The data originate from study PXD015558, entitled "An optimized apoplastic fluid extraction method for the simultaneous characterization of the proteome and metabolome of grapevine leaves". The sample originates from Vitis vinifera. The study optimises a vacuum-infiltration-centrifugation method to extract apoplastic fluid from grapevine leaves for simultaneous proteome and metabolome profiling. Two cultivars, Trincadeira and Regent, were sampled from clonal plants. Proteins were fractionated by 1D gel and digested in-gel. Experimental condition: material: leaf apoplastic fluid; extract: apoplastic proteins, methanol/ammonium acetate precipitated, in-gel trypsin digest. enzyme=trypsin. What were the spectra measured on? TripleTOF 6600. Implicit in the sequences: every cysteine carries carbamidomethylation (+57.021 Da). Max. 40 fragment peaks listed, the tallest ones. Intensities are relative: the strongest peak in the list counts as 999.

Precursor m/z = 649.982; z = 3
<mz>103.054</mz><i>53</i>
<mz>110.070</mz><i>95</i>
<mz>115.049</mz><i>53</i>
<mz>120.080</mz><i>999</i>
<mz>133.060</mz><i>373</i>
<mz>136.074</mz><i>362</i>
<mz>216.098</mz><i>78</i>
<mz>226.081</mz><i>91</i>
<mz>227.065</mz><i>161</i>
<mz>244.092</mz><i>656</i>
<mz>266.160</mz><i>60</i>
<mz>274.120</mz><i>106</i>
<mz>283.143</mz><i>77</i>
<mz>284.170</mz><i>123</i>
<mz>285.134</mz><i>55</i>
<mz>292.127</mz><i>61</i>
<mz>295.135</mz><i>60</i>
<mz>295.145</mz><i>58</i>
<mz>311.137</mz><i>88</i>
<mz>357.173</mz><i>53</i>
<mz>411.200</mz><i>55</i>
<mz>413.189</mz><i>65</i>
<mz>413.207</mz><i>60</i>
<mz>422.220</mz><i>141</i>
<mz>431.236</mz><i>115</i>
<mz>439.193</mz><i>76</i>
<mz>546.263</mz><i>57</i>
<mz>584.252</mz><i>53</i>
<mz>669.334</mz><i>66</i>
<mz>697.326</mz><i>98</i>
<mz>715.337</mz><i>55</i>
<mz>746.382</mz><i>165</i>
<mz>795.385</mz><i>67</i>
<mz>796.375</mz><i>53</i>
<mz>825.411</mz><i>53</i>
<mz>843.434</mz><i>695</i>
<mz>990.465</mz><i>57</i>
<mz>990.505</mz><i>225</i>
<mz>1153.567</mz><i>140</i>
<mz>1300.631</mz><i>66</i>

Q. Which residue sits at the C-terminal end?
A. Lysine, written K.

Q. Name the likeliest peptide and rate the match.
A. DQIGSFFYFPSLDFHK
Estimated probability: 0.99

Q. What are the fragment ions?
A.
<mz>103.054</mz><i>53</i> unassigned
<mz>110.070</mz><i>95</i> immonium H
<mz>115.049</mz><i>53</i> unassigned
<mz>120.080</mz><i>999</i> immonium F
<mz>133.060</mz><i>373</i> unassigned
<mz>136.074</mz><i>362</i> immonium Y
<mz>216.098</mz><i>78</i> a2
<mz>226.081</mz><i>91</i> b2-H2O
<mz>227.065</mz><i>161</i> b2-NH3
<mz>244.092</mz><i>656</i> b2
<mz>266.160</mz><i>60</i> y2-H2O
<mz>274.120</mz><i>106</i> internal-GSF-H2O
<mz>283.143</mz><i>77</i> internal-FY-CO
<mz>284.170</mz><i>123</i> y2
<mz>285.134</mz><i>55</i> internal-FH
<mz>292.127</mz><i>61</i> internal-GSF
<mz>295.135</mz><i>60</i> unassigned
<mz>295.145</mz><i>58</i> internal-FF
<mz>311.137</mz><i>88</i> internal-FY
<mz>357.173</mz><i>53</i> b3
<mz>411.200</mz><i>55</i> unassigned
<mz>413.189</mz><i>65</i> unassigned
<mz>413.207</mz><i>60</i> y7-H2O++
<mz>422.220</mz><i>141</i> y7++
<mz>431.236</mz><i>115</i> y3
<mz>439.193</mz><i>76</i> internal-GSFF
<mz>546.263</mz><i>57</i> y4
<mz>584.252</mz><i>53</i> unassigned
<mz>669.334</mz><i>66</i> unassigned
<mz>697.326</mz><i>98</i> internal-PSLDFH
<mz>715.337</mz><i>55</i> y11-H2O++
<mz>746.382</mz><i>165</i> y6
<mz>795.385</mz><i>67</i> unassigned
<mz>796.375</mz><i>53</i> y13++
<mz>825.411</mz><i>53</i> y7-H2O
<mz>843.434</mz><i>695</i> y7
<mz>990.465</mz><i>57</i> unassigned
<mz>990.505</mz><i>225</i> y8
<mz>1153.567</mz><i>140</i> y9
<mz>1300.631</mz><i>66</i> y10

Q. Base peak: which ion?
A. At m/z 120.080: immonium F, corresponding to the immonium ion of phenylalanine.